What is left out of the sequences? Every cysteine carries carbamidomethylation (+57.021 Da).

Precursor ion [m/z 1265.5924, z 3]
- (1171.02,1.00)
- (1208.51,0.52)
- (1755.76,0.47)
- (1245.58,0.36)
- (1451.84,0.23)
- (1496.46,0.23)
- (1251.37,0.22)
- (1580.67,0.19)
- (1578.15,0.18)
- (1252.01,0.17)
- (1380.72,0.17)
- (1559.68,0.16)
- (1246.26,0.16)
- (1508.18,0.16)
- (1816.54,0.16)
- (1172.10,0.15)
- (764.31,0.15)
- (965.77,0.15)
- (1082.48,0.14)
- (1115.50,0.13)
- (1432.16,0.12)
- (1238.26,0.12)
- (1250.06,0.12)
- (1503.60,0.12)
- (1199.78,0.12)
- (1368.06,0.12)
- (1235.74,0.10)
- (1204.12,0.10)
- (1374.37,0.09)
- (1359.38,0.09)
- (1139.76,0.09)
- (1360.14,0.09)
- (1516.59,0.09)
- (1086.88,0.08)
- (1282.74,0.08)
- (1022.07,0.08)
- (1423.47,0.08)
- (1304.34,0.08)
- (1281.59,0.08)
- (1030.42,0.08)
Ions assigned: 764.31 = y6, 1281.59 = y10, 1380.72 = y11, 1451.84 = y12, 1580.67 = y13, 1082.48 = y18^2, 1368.06 = y23^2, 1432.16 = y24^2, 1496.46 = y25^2, 1578.15 = y26^2, 1755.76 = y29^2, 1171.02 = y29^3, 1516.59 = b25^2, 1423.47 = y24-18^2, 1208.51 = b20^2 or y30^3
Interpretation: (carb)-EIPEEYKEQAEELRNSLIEAVCELDEELMDK
Chance of being right: 35%
Measured neutral mass: 3793.755 Da

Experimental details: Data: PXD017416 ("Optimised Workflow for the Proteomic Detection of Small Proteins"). Organism: Bacillus subtilis subsp. subtilis str. 168. The sample: strain: 168 trp+; material: cells; extract: Lys-C digest; method: LTQ Orbitrap Elite, CID. Peptides were fragmented with CID. Fragment tolerance: 0.5 m/z.